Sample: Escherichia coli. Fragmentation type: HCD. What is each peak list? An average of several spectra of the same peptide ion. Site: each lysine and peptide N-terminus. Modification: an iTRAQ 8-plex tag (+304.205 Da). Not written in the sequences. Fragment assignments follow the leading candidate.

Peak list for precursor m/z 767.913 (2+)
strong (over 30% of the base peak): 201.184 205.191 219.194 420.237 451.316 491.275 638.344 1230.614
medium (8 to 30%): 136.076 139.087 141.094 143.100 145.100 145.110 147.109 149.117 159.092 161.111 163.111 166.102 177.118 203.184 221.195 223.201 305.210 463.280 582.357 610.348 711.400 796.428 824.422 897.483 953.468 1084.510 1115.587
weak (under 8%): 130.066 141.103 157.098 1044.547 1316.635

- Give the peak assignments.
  {"451.316": "y1", "582.357": "y2", "711.400": "y3", "897.483": "y4", "1044.547": "y5", "1115.587": "y6", "420.237": "b1", "491.275": "b2", "638.344": "b3", "824.422": "b4", "953.468": "b5", "1084.510": "b6", "463.280": "a2", "610.348": "a3", "796.428": "a4", "159.092": "Imm-W", "305.210": "intact tag"}

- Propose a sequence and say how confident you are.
  DAFWEMK
How sure: secure
Competing matches: none found

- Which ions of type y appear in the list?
  y1, y2, y3, y4, y5 and y6.

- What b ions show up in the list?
  b1, b2, b3, b4, b5 and b6.